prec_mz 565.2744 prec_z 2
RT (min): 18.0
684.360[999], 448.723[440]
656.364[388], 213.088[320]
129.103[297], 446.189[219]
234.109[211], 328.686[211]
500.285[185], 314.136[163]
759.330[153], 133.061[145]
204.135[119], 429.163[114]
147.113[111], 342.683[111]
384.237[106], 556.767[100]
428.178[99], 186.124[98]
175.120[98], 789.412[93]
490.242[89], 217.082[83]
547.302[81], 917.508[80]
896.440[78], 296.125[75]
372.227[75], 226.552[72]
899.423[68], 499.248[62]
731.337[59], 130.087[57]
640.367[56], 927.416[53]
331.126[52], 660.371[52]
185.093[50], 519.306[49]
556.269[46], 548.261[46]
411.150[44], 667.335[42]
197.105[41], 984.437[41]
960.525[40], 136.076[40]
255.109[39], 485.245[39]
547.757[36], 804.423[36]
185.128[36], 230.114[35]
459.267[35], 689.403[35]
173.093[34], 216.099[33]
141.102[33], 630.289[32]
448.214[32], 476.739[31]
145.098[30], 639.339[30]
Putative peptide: GGIRYHPDTN - 98%
Elemental formula: C48H72N16O16; Theoretical neutral mass: 1128.5312 Da; Error: +2.7 ppm; Matched intensity: 60%; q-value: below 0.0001
Identified fragments:
133.061 y1
234.109 y2
446.189 y4
384.237 b4
547.302 b5
684.360 b6
342.683 b6²⁺
896.440 b8
448.723 b8²⁺
499.248 b9²⁺
216.099 y2-H2O
217.082 y2-NH3
331.126 y3-H2O
428.178 y4-H2O
429.163 y4-NH3
667.335 b6-NH3
490.242 b9-H2O²⁺
519.306 a5
656.364 a6
556.269 precursor-H2O²⁺
185.093 int. PD-CO
213.088 int. PD
296.125 int. PDT-H2O
314.136 int. PDT
136.076 Y immonium

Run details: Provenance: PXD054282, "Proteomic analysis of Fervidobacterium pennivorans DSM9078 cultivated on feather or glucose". The sample analysed here came from Fervidobacterium pennivorans DSM 9078. Experimental condition: strain: DSM 9078; genome: CP003260. enzyme=trypsin. Measured on Orbitrap Exploris 480.